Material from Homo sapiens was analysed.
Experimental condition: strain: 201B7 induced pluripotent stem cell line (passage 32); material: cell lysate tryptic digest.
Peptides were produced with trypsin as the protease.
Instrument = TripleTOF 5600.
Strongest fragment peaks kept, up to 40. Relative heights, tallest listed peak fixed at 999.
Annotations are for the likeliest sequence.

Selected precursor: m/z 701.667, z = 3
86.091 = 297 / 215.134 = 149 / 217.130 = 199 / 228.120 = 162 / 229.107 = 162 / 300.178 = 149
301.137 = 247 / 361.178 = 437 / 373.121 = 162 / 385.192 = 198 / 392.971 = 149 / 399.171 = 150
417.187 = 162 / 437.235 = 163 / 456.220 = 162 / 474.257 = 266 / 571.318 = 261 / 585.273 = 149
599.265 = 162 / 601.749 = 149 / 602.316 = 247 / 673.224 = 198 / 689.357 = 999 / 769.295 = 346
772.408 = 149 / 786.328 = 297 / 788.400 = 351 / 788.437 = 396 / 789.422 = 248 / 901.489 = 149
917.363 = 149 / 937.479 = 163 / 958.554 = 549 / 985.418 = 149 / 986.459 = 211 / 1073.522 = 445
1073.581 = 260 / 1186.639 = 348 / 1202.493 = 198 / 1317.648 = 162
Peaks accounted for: {"689.357": "y6", "361.178": "y3", "788.437": "y7", "1186.639": "y11", "769.295": "b6-NH3", "786.328": "b6", "602.316": "y5", "1202.493": "b10", "917.363": "b7"}
Shortlist:
  WNPDC[Carbamidomethyl]LMIDGLVSQLGER, 90%
Bonds covered: 7 of 17 | Protein match: Protein ELYS (AHCTF1, Q8WYP5) | Location: 718-735 | Measured neutral mass: 2101.979 Da